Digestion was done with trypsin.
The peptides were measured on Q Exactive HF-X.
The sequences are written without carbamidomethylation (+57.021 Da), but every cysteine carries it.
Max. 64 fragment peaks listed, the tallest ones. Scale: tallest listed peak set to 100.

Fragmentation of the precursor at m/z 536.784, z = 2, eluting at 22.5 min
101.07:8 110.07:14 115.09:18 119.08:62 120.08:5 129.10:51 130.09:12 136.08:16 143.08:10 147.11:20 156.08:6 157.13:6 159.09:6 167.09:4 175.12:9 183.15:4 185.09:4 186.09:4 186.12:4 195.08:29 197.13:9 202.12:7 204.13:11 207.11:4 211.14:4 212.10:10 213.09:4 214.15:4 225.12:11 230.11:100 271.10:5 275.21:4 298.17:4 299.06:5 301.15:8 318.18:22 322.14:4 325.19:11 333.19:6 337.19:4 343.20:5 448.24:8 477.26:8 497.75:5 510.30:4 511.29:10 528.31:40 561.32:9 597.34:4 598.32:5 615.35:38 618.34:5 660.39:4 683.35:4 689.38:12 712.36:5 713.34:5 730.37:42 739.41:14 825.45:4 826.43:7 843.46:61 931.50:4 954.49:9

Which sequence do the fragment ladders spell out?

For precursor m/z 536.784 and charge 2+: neutral mass 1071.553 Da.

The y ladder begins at 19.018 (water plus a proton) and is read from the C-terminus:
y1 147.11: +128.09 = K
y2 204.13: +57.02 = G
y3 318.18: +114.05 = N
y5 528.31: +210.13 = a gap (could be L/I + P, in either order)
y6 615.35: +87.04 = S
y7 730.37: +115.02 = D
y8 843.46: +113.09 = L/I
Going from the last y ion to the whole peptide (MH+): 229.10 = a gap (could be Q + T, in either order)

b ions read from the N-terminal end; the starting point is a proton (1.007):
b2 230.11: +229.10 = a gap (could be Q + T, in either order)
b3 343.20: +113.09 = L/I

These steps get as far as {229.10}LDS{210.13}NGK, leaving the gaps open. Read L as L or I.

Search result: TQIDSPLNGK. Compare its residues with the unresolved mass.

229.10 Da is TQ, whose residues add up to 229.106.
210.13 Da is PL, whose residues add up to 210.137.
Whole peptide: calculated 1071.556 Da, measured 1071.553.

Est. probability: 99%
Matched peaks:
mz,ion
230.11,b2
843.46,y8
129.10,y1-H2O
730.37,y7
528.31,y5
615.35,y6
318.18,y3
147.11,y1
130.09,y1-NH3
325.19,b3-H2O
204.13,y2
212.10,b2-H2O
511.29,y5-NH3
954.49,y9-NH3
477.26,y9-H2O++
301.15,y3-NH3
101.07,immonium Q
826.43,y8-NH3
202.12,a2
712.36,y7-H2O
598.32,y6-NH3
713.34,y7-NH3
343.20,b3
597.34,y6-H2O
825.45,y8-H2O
185.09,int SP
186.12,y2-H2O
298.17,int SPL
183.15,int PL-CO
213.09,b2-NH3
211.14,int PL